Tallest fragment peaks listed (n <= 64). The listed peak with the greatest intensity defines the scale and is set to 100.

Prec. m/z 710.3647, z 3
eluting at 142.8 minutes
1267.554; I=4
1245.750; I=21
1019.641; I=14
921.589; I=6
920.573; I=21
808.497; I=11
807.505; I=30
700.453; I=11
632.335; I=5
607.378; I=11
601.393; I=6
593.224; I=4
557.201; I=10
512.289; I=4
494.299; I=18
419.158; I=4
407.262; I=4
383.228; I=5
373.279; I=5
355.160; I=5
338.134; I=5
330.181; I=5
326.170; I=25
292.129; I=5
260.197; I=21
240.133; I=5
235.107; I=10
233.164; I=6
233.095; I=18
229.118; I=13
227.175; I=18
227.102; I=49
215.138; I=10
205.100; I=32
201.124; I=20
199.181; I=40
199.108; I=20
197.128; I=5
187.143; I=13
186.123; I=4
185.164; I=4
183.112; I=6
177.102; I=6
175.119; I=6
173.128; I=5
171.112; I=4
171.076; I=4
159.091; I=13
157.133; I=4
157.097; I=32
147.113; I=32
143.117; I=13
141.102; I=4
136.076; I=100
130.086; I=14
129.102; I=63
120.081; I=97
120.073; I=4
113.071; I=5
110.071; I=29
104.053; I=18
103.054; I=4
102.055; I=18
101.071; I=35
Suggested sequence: TMADSSYQPEVISILSFLK - almost certain
Formula: C96H153N21O31S
Theoretical neutral mass: 2128.0762 Da
Mass error: -1.8 ppm
Matched intensity: 76%
Bond coverage: 12 of 18
Protein match: Fermitin family homolog 1 (Fermt1, P59113)
Protein's organism: Mus musculus
Measured neutral mass: 2128.072 Da
Assignments: {"y1": 147.11, "y2": 260.20, "y3": 407.26, "y4": 494.30, "y5": 607.38, "y7": 807.51, "y8": 920.57, "y9": 1019.64, "y11": 1245.75, "b2": 233.10, "b4": 419.16, "b6": 593.22, "y1-H2O": 129.10, "y1-NH3": 130.09, "a2": 205.10, "int. IS-CO": 173.13, "int. IS-H2O": 183.11, "int. PE-CO": 199.11, "int. IL-CO": 199.18, "int. IS": 201.12, "int. PE": 227.10, "int. IL": 227.18, "int. EV": 229.12, "int. SF": 235.11, "int. YQ": 292.13, "int. PEV": 326.17, "int. SSY": 338.13, "int. QPE": 355.16, "immonium Q": 101.07, "immonium E": 102.06, "immonium M": 104.05, "immonium F": 120.08, "immonium Y": 136.08}

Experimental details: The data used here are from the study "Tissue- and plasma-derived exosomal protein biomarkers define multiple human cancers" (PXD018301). The study's record names Homo sapiens and Mus musculus. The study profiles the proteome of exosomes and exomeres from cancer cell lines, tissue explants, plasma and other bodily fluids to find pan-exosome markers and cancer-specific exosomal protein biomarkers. Recorded for this sample: strain: Pan02 (pancreatic cancer cell line); material: exosomes from cell culture supernatant; extract: sequential ultracentrifugation, tryptic digest. The protease here was trypsin. Spectra were acquired by HCD fragmentation.